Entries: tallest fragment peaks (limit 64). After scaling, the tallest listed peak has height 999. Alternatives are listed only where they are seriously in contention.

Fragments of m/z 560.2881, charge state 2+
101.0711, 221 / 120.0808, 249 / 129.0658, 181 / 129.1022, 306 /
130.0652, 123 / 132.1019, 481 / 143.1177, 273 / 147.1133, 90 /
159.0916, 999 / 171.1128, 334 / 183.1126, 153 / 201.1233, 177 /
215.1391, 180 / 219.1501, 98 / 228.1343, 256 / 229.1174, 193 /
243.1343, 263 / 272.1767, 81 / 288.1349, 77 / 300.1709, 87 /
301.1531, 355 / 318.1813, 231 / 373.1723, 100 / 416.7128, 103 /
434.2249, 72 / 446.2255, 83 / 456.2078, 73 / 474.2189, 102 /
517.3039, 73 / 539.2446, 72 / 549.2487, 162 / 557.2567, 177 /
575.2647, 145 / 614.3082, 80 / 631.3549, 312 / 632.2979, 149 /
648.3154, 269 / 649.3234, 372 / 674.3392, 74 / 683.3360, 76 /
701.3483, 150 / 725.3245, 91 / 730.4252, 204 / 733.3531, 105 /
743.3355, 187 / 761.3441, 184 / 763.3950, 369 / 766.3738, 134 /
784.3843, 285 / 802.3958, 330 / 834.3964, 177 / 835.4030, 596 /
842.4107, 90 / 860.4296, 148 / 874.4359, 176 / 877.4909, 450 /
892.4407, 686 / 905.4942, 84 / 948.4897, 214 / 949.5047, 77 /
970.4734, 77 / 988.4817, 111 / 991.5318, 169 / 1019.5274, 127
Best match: GAVEDKTTWL
Estimated probability: 99%
Modifications: none
Calculated monoisotopic mass: 1118.5608 Da
Mass error: +0.8 ppm
Matched intensity: 38%
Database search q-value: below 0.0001
Protein: Putative NAD(P)H nitroreductase (Celly_0850, F0RCZ5)
Location: 174-183
Taxon: Cellulophaga lytica
Neutral mass: 1118.562 Da
Peak assignments: a2 = 101.0711, b2 = 129.0658, y1 = 132.1019, imm(W) = 159.0916, b3 = 228.1343, y2-H2O = 300.1709, y2 = 318.1813, int EDK = 373.1723, int DKTT = 446.2255, int EDKT = 474.2189, b7-H2O = 683.3360, b7 = 701.3483, y6 = 763.3950, b8-H2O = 784.3843, b8 = 802.3958, y7-H2O = 874.4359, y7 = 892.4407, b9 = 988.4817

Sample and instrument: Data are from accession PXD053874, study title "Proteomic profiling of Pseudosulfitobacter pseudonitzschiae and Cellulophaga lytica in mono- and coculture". The study's record names Cellulophaga lytica and Pseudosulfitobacter pseudonitzschiae. Experimental condition: material: cells from agar colonies; medium: RMAR agar (1.2% agar). Peptides were produced with trypsin as the protease. MS2 spectra: HCD, acquired on Orbitrap Exploris 480.